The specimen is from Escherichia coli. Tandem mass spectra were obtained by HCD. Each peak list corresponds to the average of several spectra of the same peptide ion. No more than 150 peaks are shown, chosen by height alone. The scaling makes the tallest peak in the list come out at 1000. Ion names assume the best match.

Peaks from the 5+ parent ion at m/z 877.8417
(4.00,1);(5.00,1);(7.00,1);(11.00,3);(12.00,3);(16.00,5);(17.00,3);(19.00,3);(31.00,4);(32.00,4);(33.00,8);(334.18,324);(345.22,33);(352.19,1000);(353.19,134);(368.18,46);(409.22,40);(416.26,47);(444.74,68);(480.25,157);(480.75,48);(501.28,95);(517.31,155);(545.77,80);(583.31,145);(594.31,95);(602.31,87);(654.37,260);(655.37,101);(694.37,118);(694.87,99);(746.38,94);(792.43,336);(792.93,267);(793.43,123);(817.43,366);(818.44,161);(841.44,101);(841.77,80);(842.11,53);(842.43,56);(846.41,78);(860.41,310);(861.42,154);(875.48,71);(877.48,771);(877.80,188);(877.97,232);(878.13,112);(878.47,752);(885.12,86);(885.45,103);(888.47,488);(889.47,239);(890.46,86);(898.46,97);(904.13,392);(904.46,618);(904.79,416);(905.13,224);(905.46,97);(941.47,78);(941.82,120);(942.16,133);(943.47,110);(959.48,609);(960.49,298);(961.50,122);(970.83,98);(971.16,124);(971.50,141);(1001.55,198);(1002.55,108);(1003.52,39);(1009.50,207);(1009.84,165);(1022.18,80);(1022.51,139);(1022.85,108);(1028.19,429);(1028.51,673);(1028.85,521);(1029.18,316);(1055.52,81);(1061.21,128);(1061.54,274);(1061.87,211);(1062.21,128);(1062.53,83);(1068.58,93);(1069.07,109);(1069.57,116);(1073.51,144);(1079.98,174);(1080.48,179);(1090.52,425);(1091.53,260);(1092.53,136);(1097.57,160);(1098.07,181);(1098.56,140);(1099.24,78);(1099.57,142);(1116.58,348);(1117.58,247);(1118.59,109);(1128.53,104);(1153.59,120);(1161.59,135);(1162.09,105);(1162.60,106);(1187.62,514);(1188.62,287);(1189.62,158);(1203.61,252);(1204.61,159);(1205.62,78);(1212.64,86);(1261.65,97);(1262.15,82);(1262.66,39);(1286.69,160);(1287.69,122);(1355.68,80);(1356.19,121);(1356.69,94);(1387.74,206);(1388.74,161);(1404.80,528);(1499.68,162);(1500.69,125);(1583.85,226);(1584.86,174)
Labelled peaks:
345.22: y3
416.26: y4
517.31: y5
654.37: y6
817.43: y7
409.22: y7^2
888.47: y8
444.74: y8^2
1001.55: y9
501.28: y9^2
1116.58: y10
1187.62: y11
594.31: y11^2
1286.69: y12
1387.74: y13
694.37: y13^2
1583.85: y15
792.43: y15^2
1097.57: y21^2
1009.50: y29^3
1061.54: y31^3
1099.24: y32^3
746.38: b7
860.41: b8
959.48: b9
1090.52: b10
1203.61: b11
941.47: b9-18
1073.51: b10-17
1062.53: a10
583.31: PVTVAD internal
655.37: y6 13C
694.87: y13^2 13C
792.93: y15^2 13C
793.43: y15^2 13C2
818.44: y7 13C
861.42: b8 13C
889.47: y8 13C
960.49: b9 13C
961.50: b9 13C2
1002.55: y9 13C
1009.84: y29^3 13C
1061.87: y31^3 13C
1062.21: y31^3 13C2
1091.53: b10 13C
1092.53: b10 13C2
1098.07: y21^2 13C
1098.56: y21^2 13C2
1099.57: y32^3 13C
1117.58: y10 13C
1118.59: y10 13C2
1188.62: y11 13C
1189.62: y11 13C2
1204.61: b11 13C
1205.62: b11 13C2
1287.69: y12 13C
1388.74: y13 13C
1584.86: y15 13C
Assignment: LFADEGLNVMLVGDSLGMTVQ(deam)GHDSTLPVTVADIAYHTAAVR (confidence 0.90)
Modified residues: deamidation on Q21 | Backbone bonds with an ion: 19 of 41 | Organism: Escherichia coli